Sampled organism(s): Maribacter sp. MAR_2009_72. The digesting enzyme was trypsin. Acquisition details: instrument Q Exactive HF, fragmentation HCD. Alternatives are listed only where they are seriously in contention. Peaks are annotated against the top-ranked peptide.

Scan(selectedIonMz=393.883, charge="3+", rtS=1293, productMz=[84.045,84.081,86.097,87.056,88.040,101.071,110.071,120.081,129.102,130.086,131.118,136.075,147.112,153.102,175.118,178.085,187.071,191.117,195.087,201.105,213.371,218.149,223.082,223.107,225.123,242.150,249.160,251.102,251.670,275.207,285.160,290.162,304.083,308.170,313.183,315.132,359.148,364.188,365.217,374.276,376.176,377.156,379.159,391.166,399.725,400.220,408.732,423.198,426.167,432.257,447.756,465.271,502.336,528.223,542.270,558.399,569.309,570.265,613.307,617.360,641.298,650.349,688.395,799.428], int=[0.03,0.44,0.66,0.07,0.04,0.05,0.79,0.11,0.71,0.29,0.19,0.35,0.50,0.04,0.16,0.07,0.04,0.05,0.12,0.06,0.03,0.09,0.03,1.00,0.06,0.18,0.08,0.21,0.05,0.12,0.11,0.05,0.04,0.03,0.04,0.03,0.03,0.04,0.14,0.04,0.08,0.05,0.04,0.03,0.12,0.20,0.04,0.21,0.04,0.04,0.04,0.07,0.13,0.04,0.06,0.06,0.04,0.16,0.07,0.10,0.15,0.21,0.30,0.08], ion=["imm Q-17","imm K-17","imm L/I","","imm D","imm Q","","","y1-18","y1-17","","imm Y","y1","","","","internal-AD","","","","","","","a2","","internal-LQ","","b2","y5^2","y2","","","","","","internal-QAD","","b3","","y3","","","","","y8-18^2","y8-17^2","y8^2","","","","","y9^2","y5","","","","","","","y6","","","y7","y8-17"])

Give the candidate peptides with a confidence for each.
1. SYLQADGAVKK: 99%

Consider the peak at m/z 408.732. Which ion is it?
Assignment for m/z 408.732: y8^2, i.e. the last 8 residues (QADGAVKK), charge 2+.